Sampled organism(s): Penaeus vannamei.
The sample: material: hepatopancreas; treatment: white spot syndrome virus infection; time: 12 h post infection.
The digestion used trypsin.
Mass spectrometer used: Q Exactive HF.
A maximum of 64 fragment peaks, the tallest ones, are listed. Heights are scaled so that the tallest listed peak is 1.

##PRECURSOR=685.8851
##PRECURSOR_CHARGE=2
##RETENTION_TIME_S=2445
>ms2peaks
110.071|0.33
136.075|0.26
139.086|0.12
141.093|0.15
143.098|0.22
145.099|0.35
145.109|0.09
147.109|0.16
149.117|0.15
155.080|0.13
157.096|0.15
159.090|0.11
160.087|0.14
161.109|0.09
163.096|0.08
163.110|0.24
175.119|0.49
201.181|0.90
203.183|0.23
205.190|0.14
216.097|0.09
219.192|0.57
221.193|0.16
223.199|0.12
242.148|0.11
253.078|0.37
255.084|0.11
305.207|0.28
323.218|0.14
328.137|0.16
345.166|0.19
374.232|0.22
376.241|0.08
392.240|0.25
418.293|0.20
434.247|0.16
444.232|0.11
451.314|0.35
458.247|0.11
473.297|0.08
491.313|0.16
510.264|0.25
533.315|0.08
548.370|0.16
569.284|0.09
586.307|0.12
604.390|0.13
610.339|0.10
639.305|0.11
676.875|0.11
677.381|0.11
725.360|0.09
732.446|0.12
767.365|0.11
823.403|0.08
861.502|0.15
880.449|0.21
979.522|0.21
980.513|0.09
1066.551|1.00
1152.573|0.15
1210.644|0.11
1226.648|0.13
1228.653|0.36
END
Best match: (itraq8)-SVLQEFSTR
Conf.: confident
Modified residues: an iTRAQ 8-plex tag on the N-terminus
Formula: C53[13C]7H99N16[15N]O19
Theoretical neutral mass: 1369.7508 Da
Precursor error: +3.5 ppm
Share of listed intensity explained: 20%
Protein: UMA domain-containing protein (C7M84_009348, A0A423T752)
Organism: Penaeus vannamei
Precursor neutral mass: 1369.756 Da
Residues whose order the peaks leave open: F6-T8
Matched peaks: y1 at 175.119; y4 at 510.264; b1 at 392.240; y8 at 979.522; y7 at 880.449; b2 at 491.313; b5 at 861.502; b3 at 604.390; b4 at 732.446; y6 at 767.365; y5 at 639.305; precursor-NH3^2 at 677.381; precursor-H2O^2 at 676.875; b2-H2O at 473.297